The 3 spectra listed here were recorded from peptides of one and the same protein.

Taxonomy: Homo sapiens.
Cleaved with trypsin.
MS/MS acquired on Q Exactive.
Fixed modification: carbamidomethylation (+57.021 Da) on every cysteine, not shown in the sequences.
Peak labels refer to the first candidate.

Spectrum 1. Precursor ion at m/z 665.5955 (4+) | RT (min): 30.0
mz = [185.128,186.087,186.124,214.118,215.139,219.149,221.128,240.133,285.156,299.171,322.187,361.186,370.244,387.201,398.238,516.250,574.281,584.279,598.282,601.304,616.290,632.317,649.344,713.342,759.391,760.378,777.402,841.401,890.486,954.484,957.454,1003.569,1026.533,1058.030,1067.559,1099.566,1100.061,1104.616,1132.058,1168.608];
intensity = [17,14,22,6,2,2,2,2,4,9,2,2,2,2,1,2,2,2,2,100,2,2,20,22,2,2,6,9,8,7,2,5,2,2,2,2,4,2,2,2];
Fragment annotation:
185.128  b2
285.156  int. ANV
299.171  b3
322.187  y2
361.186  int. NVF
370.244  a4
398.238  b4
598.282  y4-H2O
616.290  y4
649.344  y5-CH4SO
713.342  y5
777.402  y6-CH4SO
841.401  y6
890.486  y7-CH4SO
954.484  y7
1003.569  y8-CH4SO
1058.030  y17++
1067.559  y8
1104.616  y9-CH4SO
1168.608  y9
Matches:
  IANVFTNAFRYGHTLIQPFM(+15.99)FR | high, 99%

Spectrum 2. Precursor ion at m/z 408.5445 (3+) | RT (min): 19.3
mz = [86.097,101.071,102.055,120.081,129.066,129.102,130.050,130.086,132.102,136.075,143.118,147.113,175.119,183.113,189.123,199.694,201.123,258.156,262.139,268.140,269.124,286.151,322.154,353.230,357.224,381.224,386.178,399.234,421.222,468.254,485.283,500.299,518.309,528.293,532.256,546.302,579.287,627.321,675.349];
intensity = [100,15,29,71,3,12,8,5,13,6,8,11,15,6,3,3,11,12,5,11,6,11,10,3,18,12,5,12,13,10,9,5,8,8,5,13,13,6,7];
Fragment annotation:
86.097  Imm-L/I
101.071  Imm-Q
102.055  a1
120.081  Imm-F
175.119  y1
258.156  a2
268.140  b2-H2O
269.124  b2-NH3
286.151  b2
322.154  y2
357.224  y3-CH4SO
381.224  b3-H2O
399.234  b3
421.222  y3
485.283  y4-CH4SO
518.309  a4
528.293  b4-H2O
532.256  y4-NH3
546.302  b4
675.349  b5
Matches:
  ERLFEQVM(+15.99)R | high, 99%

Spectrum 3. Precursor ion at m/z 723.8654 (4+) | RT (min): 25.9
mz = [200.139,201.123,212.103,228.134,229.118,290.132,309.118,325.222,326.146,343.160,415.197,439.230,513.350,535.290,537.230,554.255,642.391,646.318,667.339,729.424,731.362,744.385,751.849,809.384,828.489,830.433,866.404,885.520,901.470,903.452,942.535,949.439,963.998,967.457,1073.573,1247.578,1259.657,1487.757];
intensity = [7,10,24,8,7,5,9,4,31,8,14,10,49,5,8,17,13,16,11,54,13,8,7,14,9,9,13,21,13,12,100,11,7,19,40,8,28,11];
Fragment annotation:
200.139  y3-NH3++
201.123  int. ID-CO
212.103  int. PN
228.134  int. NI
229.118  int. ID
325.222  b3-CH4SO
326.146  int. PNN
343.160  int. NID
415.197  int. DIW
439.230  int. PNNI
513.350  y4
554.255  int. PNNID
642.391  y5
646.318  b5
667.339  int. PNNIDI
729.424  y6
744.385  y13++
751.849  b13-H2O++
809.384  b6
828.489  y7
866.404  b7
885.520  y8
903.452  b8-CH4SO
942.535  y9
949.439  b8-H2O
967.457  b8
1073.573  y10
1259.657  y11
1487.757  y13
Matches:
  KLM(+15.99)EQYGTPNNIDIWMGGVSEPLKR | high, 99%
Likely interfering peptide: VVWCAVGEQELR (2+), giving y6 731.362, y7 830.433, y8 901.470, y10 1247.578

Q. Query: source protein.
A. Myeloperoxidase (MPO, P05164).

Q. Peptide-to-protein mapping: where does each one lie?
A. IANVFTNAFRYGHTLIQPFMFR (490-511), ERLFEQVMR (570-578), KLMEQYGTPNNIDIWMGGVSEPLKR (629-653).

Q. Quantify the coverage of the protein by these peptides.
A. The covered part amounts to 56 of 745 residues (8%).